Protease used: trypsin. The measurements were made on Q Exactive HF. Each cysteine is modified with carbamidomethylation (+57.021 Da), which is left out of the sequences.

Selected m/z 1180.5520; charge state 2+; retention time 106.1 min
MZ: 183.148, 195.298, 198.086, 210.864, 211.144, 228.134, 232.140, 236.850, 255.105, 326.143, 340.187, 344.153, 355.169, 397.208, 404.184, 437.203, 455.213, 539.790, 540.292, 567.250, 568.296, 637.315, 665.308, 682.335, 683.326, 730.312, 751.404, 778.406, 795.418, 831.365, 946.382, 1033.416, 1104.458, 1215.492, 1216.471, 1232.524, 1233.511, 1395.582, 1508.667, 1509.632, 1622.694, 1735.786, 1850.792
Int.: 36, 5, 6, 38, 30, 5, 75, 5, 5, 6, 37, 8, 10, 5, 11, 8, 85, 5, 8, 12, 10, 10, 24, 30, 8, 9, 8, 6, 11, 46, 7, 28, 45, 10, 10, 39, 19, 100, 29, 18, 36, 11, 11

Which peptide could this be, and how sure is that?
GIPLEDLNIYQASDTYYGDGR
Confidence: 99%
Other possibilities: none

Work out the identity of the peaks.
y12 at 1395.582; internal PLED at 455.213; y2 at 232.140; y7 at 831.365; y10 at 1104.458; y11 at 1232.524; internal PLE at 340.187; y14 at 1622.694; internal IP-CO at 183.148; internal PLEDLN at 682.335; internal IP at 211.144; y13 at 1508.667; y9 at 1033.416; y11+i at 1233.511; y5 at 567.250; y15 at 1735.786; y16 at 1850.792; y4 at 404.184; y11-NH3 at 1215.492; internal PLEDL at 568.296; y6 at 730.312; y8 at 946.382; internal LN at 228.134